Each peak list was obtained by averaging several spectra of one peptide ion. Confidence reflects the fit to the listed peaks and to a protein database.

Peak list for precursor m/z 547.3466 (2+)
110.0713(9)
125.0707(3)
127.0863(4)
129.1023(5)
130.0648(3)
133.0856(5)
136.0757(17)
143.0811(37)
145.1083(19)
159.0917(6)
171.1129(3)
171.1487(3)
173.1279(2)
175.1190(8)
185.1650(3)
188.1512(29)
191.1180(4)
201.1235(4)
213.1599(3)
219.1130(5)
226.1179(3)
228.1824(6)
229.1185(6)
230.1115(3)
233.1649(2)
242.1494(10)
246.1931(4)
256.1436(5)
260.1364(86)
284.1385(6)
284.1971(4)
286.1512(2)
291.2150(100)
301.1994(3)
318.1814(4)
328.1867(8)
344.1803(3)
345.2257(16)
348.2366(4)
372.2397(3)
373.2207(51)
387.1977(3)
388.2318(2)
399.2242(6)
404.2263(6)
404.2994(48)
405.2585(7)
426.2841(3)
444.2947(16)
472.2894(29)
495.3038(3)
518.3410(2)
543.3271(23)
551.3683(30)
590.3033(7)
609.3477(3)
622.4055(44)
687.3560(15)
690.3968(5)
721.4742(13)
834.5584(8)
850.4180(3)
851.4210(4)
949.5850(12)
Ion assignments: 291.22 (y1 +K(+144.10)); 404.30 (y2 +L); 551.37 (y3 +F); 622.41 (y4 +A); 721.47 (y5 +V); 834.56 (y6 +L); 260.14 (b1 +(+144.10)-D); 373.22 (b2 +L); 472.29 (b3 +V); 543.33 (b4 +A); 690.40 (b5 +F); 345.23 (a2); 444.29 (a3); 171.11 (int VA); 185.17 (int LV-CO); 191.12 (int AF-CO); 213.16 (int LV); 219.11 (int AF); 284.20 (int LVA); 318.18 (int VAF); 145.11 (tag ion)
Match: (+144.10)-DLVAFLK(+144.10)
ID confidence: 99%
Other possibilities: nothing close
Mods: an iTRAQ 4-plex tag on the N-terminus and an iTRAQ 4-plex tag on K7
Formula: C47[13C]6H88N10[15N]2O12
Theoretical neutral mass: 1092.6787 Da
Order taken from the database: none

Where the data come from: The origin of the sample is Plasmodium falciparum. Ion dissociation was performed by HCD.